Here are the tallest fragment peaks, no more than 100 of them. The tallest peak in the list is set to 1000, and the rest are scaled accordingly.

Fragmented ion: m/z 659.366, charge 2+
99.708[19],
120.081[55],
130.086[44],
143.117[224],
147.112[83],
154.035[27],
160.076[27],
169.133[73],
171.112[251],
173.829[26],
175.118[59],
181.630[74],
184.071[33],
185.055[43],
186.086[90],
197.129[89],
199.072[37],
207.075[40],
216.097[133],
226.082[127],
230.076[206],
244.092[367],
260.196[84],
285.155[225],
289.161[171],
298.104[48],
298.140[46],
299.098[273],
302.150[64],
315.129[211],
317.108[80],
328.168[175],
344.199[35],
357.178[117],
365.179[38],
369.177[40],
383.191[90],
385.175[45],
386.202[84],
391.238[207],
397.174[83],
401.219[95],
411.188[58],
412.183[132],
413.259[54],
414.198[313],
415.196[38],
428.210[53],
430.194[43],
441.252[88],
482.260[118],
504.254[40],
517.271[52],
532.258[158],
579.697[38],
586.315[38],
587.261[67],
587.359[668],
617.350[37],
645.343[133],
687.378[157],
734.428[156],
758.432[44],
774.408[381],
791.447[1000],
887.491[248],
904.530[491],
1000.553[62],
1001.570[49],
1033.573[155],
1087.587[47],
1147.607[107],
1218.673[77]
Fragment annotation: 120.081 imm(F); 130.086 y1-NH3+; 143.117 a2+; 147.112 y1+; 169.133 PV-CO internal; 171.112 b2+; 186.086 AN internal; 197.129 PV internal; 216.097 NE-CO internal; 226.082 NE-H2O internal; 244.092 NE internal; 260.196 y2+; 285.155 b3+; 302.150 GFP internal; 315.129 ANE internal; 328.168 PVM internal; 344.199 FPV internal; 357.178 NEI internal; 386.202 a4+; 391.238 y3+; 397.174 b4-NH3+; 401.219 GFPV internal; 414.198 b4+; 428.210 ANEI internal; 441.252 PVMI internal; 587.359 y5+; 734.428 y6+; 791.447 y7+; 904.530 y8+; 1033.573 y9+; 1147.607 y10+
Ranking:
* VANEIGFPVMIK (0.99)
Modified residues: none | Formula: C61H100N14O16S | Intensity explained: 63% | Stretches of unproven order: V1-A2, P8-V9

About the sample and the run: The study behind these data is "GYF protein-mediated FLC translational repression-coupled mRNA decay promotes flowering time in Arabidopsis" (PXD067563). Species of origin: Arabidopsis thaliana. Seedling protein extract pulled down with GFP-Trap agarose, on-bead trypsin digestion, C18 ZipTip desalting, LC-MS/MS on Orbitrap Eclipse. Sample conditions: material: seedlings; time: 1 week old; genotype: gyf-1 complemented with pGYF1-GYF1-GFP; treatment: GFP-Trap pull-down; extract: GFP-Trap immunoprecipitate, on-bead digest. Proteins were cut into peptides with trypsin. Note that the data were acquired on Orbitrap Eclipse with HCD fragmentation.